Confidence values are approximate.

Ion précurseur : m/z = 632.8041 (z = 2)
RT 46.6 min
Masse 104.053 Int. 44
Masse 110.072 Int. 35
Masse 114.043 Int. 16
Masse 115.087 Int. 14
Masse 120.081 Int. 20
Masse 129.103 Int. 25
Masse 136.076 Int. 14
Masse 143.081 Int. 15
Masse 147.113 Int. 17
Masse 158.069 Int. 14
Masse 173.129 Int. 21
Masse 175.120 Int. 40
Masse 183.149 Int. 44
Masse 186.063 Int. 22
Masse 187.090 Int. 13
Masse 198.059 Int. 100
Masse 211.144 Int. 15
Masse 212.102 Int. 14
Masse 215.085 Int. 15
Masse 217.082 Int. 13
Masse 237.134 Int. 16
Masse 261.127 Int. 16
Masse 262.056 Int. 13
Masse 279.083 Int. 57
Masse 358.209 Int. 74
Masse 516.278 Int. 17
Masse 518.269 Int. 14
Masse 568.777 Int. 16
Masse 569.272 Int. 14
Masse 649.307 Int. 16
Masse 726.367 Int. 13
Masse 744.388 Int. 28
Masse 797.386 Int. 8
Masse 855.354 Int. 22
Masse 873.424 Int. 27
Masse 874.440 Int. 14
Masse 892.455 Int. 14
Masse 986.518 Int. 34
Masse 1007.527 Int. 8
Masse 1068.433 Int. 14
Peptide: MM[Oxidation]IELDGTPNK
Estimated confidence: more likely than not, 70%
Could also be: M[Oxidation]MIELDGTPNK - less likely, 20%
These differ only in where the modification sits.
Protein match: Enolase (eno, A1B9D2)
Residues: 93-103
Measured neutral mass: 1263.594 Da
What each peak is, assuming the first: y_3 = 358.209, b_2 = 279.083, imm(M) = 104.053, y_9 = 986.518, y_7 = 744.388, y_8 = 873.424, y_1-H2O = 129.103, y_1 = 147.113, y_5 = 516.278, b_2-CH4SO = 215.085

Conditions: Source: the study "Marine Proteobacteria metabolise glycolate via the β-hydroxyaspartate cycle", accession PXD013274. The sample material stems from Paracoccus denitrificans PD1222. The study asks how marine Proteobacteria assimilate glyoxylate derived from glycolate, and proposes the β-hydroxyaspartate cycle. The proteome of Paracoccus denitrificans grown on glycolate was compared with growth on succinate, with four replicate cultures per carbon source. Sample details: strain: PD1222; material: cells; time: mid-exponential phase; extract: SDS lysate, tryptic peptides (SP3). Protease: trypsin. Data acquired on Q Exactive.